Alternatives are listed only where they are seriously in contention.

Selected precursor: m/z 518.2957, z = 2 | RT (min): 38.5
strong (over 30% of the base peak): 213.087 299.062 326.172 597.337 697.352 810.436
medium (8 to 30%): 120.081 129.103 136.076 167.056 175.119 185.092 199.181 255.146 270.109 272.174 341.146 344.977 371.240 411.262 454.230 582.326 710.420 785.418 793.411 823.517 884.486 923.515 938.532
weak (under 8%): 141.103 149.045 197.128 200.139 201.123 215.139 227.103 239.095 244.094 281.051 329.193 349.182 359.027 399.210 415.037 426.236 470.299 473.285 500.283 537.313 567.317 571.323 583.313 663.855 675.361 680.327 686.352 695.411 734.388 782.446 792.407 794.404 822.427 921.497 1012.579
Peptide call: PDLIPEVPR
Confidence: very high
Chemical formula: C47H78N12O14; Bonds covered: 8 of 8; Protein: G protein-coupled receptor kinase 6 (GRK6, P43250); Position in protein: 115-123; Protein's organism: Homo sapiens; Order not shown by the fragments: none
Interpreted peaks:
597.337,y5
326.172,b3
213.087,b2
938.532,y8
710.420,y6
255.146,y2-NH3
272.174,y2
185.092,a2
175.119,y1
371.240,y3
500.283,y4
921.497,y8-NH3

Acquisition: The origin of the sample is Homo sapiens. Fragmentation was done with HCD.